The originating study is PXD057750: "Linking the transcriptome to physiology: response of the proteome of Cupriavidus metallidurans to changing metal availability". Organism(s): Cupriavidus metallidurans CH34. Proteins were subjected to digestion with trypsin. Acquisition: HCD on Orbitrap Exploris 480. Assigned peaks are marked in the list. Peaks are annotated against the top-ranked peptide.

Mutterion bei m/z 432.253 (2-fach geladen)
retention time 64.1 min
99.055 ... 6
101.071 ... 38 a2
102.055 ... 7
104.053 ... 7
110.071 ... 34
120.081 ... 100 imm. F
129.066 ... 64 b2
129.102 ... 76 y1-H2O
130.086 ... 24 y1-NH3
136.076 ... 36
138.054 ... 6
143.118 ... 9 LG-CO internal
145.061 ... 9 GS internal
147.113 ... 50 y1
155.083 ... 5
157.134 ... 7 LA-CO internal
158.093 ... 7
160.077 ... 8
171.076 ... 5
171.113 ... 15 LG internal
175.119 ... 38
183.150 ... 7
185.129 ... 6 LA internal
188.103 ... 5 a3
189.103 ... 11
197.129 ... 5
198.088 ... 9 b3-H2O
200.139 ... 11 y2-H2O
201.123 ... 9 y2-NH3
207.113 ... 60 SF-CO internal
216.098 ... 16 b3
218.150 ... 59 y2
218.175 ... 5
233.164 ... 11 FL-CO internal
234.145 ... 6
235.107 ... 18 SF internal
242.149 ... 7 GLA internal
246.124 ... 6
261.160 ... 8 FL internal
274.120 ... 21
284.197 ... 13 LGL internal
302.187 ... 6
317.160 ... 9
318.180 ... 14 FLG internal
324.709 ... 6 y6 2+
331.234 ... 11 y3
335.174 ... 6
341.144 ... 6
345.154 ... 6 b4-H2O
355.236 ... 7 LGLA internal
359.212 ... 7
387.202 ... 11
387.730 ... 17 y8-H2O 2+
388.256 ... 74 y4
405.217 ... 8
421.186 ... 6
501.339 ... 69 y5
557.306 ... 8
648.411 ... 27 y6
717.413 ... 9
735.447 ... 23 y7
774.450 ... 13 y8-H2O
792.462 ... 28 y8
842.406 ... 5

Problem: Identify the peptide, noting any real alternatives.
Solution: AGSFLGLAK
Confidence: high, 99%
Not ruled out: none found

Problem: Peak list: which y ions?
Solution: y1, y2, y3, y4, y5, y6, y7 and y8.

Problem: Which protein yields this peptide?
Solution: Uroporphyrinogen decarboxylase (hemE, Q1LHL3), residues 43 to 51.

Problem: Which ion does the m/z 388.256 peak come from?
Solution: You are looking at y4 at m/z 388.256, which corresponds to the last 4 residues (GLAK), charge 1+.

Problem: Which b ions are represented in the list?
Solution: b2 and b3.